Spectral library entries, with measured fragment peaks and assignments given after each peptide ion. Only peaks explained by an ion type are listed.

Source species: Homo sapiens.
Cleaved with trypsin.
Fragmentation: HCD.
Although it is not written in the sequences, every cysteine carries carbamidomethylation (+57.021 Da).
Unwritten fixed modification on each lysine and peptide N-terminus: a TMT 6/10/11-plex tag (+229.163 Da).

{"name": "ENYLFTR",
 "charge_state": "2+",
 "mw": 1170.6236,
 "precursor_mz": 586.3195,
 "peakList": [[175.119, 10000, "y1"], [230.170, 9559, "whole tag"], [136.076, 6042, "imm Y"], [120.081, 5231, "imm F"], [636.319, 4965, "b3"], [473.256, 4389, "b2"], [749.403, 3931, "b4"], [158.092, 3051, "y1-NH3"], [813.426, 2788, "y6"], [608.325, 2278, "a3"], [359.213, 2102, "b1"], [112.087, 1503, "imm R-NH3"], [259.140, 1277, "y2-NH3"], [896.471, 1216, "b5"], [331.219, 1198, "a1"]]}
Confidence: near certain, 99%